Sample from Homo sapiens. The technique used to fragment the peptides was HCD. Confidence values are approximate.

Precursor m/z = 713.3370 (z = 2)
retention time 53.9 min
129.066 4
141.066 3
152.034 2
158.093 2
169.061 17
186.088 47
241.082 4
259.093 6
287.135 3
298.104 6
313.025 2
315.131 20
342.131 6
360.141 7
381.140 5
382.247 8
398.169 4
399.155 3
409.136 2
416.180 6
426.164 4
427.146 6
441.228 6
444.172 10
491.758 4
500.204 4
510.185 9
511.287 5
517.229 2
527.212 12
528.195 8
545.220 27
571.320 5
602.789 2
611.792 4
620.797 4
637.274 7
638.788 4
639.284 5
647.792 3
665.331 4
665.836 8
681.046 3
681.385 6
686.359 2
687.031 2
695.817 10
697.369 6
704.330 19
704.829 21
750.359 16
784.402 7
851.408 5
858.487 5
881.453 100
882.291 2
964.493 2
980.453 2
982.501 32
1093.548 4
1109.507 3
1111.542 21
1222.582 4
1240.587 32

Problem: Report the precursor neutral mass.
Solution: The value is 1424.659 Da, the product of (m/z − 1.00728) and 2.

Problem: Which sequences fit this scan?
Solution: GQEETPSWEHIL - very strong, 99%

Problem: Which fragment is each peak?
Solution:
382.247: y3
511.287: y4
697.369: y5
784.402: y6
881.453: y7
441.228: y7(2+)
982.501: y8
491.758: y8(2+)
1111.542: y9
1240.587: y10
620.797: y10(2+)
186.088: b2
315.131: b3
444.172: b4
545.220: b5
647.792: b11(2+)
964.493: y8-H2O
1222.582: y10-H2O
611.792: y10-H2O(2+)
169.061: b2-NH3
298.104: b3-NH3
426.164: b4-H2O
427.146: b4-NH3
527.212: b5-H2O
528.195: b5-NH3
638.788: b11-H2O(2+)
158.093: a2
287.135: a3
416.180: a4
517.229: a5
704.330: prec-H2O(2+)
704.829: prec-NH3(2+)
241.082: int. EE-H2O
259.093: int. EE
342.131: int. EET-H2O
360.141: int. EET
637.274: int. PSWEH
750.359: int. PSWEHI
639.284: b11-H2O(2+) 13C

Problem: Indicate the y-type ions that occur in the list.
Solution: y3, y4, y5, y6, y7, y8, y9 and y10.

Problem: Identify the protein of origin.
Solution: 5'(3')-deoxyribonucleotidase, cytosolic type (NT5C, Q8TCD5), residues 151 to 162.

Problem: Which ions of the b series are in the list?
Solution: b2, b3, b4, b5 and b11.